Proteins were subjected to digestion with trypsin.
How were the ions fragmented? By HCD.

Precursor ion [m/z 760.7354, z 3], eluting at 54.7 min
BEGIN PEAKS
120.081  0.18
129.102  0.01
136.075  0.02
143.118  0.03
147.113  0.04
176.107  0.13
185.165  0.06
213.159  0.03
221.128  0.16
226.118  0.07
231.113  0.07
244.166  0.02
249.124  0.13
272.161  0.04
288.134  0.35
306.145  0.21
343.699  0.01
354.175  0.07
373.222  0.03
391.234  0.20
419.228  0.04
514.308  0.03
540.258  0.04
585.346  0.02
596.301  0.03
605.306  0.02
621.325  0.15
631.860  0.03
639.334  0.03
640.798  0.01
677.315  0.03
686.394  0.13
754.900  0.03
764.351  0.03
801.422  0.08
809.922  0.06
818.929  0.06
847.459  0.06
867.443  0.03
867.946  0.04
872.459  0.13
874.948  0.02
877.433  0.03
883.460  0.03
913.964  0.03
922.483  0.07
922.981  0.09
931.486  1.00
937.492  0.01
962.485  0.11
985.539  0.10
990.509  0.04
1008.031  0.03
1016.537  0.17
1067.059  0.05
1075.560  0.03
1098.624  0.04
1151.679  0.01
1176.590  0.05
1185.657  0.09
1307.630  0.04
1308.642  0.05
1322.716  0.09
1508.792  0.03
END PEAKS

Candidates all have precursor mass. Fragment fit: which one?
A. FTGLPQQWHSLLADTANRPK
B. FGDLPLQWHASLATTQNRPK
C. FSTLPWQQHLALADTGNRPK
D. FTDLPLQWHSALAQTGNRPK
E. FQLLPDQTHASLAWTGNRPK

The peptide is FTGLPQQWHSLLADTANRPK (A). Matched b and y ion counts: 21 for A, 4 for B, 5 for C, 6 for D and 4 for E.

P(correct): 0.99
Assignments: 147.11 y1, 244.17 y2, 514.31 y4, 585.35 y5, 686.39 y6, 343.70 y6(2+), 801.42 y7, 872.46 y8, 985.54 y9, 1098.62 y10, 1185.66 y11, 1322.72 y12, 1508.79 y13, 754.90 y13(2+), 818.93 y14(2+), 931.49 y16(2+), 1016.54 y18(2+), 1067.06 y19(2+), 249.12 b2, 306.15 b3, 419.23 b4, 129.10 y1-H2O, 809.92 y14-H2O(2+), 922.48 y16-H2O(2+), 922.98 y16-NH3(2+), 1008.03 y18-NH3(2+), 231.11 b2-H2O, 288.13 b3-H2O, 221.13 a2, 391.23 a4, 226.12 internal-PQ, 272.16 internal-TGL, 354.18 internal-PQQ, 540.26 internal-PQQW, 677.32 internal-PQQWH, 764.35 internal-PQQWHS, 120.08 F immonium